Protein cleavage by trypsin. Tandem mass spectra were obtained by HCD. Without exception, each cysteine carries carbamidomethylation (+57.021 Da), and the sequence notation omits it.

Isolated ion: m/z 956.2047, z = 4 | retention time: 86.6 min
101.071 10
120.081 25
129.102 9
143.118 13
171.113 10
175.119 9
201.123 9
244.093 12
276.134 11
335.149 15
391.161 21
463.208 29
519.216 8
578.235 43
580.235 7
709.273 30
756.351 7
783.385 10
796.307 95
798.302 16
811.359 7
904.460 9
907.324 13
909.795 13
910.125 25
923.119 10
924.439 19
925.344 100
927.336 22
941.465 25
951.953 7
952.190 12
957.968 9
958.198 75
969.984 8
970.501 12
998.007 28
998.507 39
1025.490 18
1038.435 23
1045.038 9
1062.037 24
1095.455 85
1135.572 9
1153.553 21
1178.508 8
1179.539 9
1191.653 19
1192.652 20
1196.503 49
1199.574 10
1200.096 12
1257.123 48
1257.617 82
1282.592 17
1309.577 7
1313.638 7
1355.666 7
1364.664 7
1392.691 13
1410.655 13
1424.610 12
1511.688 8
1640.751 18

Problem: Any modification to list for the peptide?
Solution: Yes. The peptide carries the following: acetylation on the N-terminus.

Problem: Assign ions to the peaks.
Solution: 175.12 (y1 +R) | 335.15 (y2 +C) | 463.21 (y3 +Q) | 578.24 (y4 +D) | 709.27 (y5 +M) | 796.31 (y6 +S) | 925.34 (y7 +E) | 1038.44 (y8 +I) | 1095.46 (y9 +G) | 1196.50 (y10 +T) | 1309.58 (y11 +L) | 1424.61 (y12 +D) | 811.36 (b7) | 924.44 (b8 +L) | 1025.49 (b9 +T) | 1153.55 (b10 +Q) | 1282.59 (b11 +E) | 1410.66 (b12 +Q) | 1511.69 (b13 +T) | 756.35 (b13^2) | 1640.75 (b14 +E) | 941.47 (b16^2 +KL) | 998.01 (b17^2 +L) | 1062.04 (b18^2 +Q) | 1135.57 (b19^2 +F) | 1257.12 (b21^2 +QD) | 1313.64 (b22^2 +L) | 909.80 (b23^3 +T) | 1392.69 (b24^2 +G) | 1178.51 (y10-H2O) | 1355.67 (b23-NH3^2) | 951.95 (p-NH3^4) | 143.12 (int(GI-CO)) | 171.11 (int(GI)) | 244.09 (int(QD)) | 276.13 (int(QF)) | 391.16 (int(FQD)) | 101.07 (immonium Q) | 120.08 (immonium F) | 910.13 (b23^3 M+1) | 998.51 (b17^2 M+1) | 1257.62 (b21^2 M+1)

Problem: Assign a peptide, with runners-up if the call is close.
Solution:
1. (+42.01)-AAPEERDLTQEQTEKLLQFQDLTGIESMDQCR - very high

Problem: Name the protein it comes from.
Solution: FAS-associated factor 2 (FAF2, Q96CS3), residues 2 to 33.

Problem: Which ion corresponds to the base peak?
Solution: That's y7 at m/z 925.344, in other words the last 7 residues (ESMDQCR), charge 1+.

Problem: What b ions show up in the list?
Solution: b7, b8, b9, b10, b11, b12, b13, b14, b16, b17, b18, b19, b21, b22, b23 and b24.

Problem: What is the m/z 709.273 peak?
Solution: Identity of m/z 709.273: y5 - the last 5 residues (MDQCR), charge 1+.